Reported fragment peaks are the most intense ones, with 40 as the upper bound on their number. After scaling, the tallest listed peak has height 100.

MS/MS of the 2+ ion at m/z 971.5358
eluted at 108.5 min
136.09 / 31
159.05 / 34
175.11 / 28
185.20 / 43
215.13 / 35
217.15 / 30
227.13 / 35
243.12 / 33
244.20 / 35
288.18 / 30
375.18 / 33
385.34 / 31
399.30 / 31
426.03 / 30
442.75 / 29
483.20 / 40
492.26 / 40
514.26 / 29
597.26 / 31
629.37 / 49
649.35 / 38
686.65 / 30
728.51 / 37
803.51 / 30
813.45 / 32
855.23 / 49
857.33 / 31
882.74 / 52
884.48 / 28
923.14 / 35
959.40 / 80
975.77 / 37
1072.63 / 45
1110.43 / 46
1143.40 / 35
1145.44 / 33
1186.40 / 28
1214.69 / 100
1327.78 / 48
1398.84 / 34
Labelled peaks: 375.18 = y3, 959.40 = y8, 1072.63 = y9, 1143.40 = y10, 1214.69 = y11, 1327.78 = y12, 1398.84 = y13, 244.20 = b3, 728.51 = b8, 597.26 = b7-H2O, 159.05 = immonium W
Possible peptides:
1) SGVATQAIAALDVALWDLK 0.90
Formula: C88H144N22O27; Precursor error: -0.0 ppm; Explained intensity: 33%; Protein match: Mandelate racemase/muconate lactonizing enzyme (MSMEG_0126, A0QNQ4); Residues: 102-120; Taxon: Mycolicibacterium smegmatis

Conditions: The sample was prepared from Mycolicibacterium smegmatis. Sample details: material: whole cells; medium: Middlebrook 7H9; time: mid-exponential phase (OD600 0.8); genotype: wild type. Cleaved with trypsin. Instrument for these spectra: Orbitrap Fusion. Fragment m/z values are accurate only to about 0.5.